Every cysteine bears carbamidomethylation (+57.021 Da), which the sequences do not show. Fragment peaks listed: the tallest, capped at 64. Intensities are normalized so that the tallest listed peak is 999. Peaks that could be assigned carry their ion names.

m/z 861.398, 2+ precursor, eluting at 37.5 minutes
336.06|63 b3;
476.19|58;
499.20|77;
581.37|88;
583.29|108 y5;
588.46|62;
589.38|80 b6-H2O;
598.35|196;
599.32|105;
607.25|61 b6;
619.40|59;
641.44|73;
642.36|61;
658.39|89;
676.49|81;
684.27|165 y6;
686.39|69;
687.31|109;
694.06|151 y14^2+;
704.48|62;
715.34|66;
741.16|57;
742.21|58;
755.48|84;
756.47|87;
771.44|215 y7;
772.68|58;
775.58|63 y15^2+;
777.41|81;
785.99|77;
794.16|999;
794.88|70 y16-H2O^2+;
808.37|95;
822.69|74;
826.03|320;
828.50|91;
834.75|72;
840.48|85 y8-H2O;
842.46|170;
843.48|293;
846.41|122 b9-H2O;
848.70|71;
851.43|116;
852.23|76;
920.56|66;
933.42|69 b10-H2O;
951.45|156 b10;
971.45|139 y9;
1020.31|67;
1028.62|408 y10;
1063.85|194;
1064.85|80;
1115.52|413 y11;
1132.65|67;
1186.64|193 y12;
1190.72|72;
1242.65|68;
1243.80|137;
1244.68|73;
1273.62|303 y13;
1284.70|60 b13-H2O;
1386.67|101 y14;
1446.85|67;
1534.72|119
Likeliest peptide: DGYLSASGLSSTYADSK
Probability correct: 0.99
PTMs: none
Molecular formula: C73H112N18O30
Calculated monoisotopic mass: 1720.7792 Da
Protein match: Uncharacterized lipoprotein YcdA (ycdA, O34538)
Neutral mass: 1720.781 Da
Order not fixed by the main ion series: D1-G2, L9-S10, Y13-K17

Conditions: Sample from Bacillus subtilis subsp. subtilis str. 168. The sample: strain: 168 trp+; material: cells (intracellular proteins); extract: Lys-C digest; method: LTQ Orbitrap Elite, CID. Fragmentation = CID. Fragment tolerance: 0.5 m/z.